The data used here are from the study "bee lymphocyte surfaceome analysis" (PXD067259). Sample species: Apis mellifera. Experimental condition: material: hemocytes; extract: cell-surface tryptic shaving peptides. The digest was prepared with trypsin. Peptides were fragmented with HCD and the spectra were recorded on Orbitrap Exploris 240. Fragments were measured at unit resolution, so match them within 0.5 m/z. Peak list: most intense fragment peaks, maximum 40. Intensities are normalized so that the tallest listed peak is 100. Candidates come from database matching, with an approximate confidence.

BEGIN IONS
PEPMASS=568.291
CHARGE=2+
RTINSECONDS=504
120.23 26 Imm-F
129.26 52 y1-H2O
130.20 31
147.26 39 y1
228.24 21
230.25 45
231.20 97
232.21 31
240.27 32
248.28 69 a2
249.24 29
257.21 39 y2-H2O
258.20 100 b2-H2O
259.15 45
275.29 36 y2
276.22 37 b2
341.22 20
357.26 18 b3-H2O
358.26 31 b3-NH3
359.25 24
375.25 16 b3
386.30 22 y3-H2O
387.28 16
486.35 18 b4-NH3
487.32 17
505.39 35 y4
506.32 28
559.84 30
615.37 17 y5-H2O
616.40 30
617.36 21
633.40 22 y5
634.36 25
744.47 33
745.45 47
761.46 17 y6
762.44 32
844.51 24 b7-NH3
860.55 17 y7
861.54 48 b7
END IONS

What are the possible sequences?
QFVQQTEQK (0.99)